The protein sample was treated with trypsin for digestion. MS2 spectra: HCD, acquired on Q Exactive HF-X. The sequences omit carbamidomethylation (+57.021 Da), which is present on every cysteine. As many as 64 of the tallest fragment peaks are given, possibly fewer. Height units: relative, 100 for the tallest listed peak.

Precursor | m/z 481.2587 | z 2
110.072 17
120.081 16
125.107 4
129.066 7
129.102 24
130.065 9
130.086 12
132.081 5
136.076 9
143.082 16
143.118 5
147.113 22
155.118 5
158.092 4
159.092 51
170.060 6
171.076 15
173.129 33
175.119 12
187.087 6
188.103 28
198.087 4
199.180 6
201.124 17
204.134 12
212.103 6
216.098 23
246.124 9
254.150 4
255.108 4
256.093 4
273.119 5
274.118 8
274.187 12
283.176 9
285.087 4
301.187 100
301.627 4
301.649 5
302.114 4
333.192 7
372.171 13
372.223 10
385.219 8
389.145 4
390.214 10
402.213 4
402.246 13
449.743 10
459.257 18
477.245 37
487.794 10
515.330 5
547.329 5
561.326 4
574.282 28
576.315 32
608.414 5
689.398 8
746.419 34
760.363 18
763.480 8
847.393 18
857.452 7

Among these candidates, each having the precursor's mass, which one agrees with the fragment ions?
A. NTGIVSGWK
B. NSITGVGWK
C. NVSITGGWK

NTGIVSGWK, option A. Matched b and y ions stand at 9 for A, 3 for B and 3 for C.

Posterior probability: 0.99
Peak assignments: 147.113 -> y1; 333.192 -> y2; 390.214 -> y3; 477.245 -> y4; 576.315 -> y5; 689.398 -> y6; 746.419 -> y7; 216.098 -> b2; 273.119 -> b3; 129.102 -> y1-H2O; 130.086 -> y1-NH3; 198.087 -> b2-H2O; 255.108 -> b3-H2O; 256.093 -> b3-NH3; 188.103 -> a2; 159.092 -> imm. W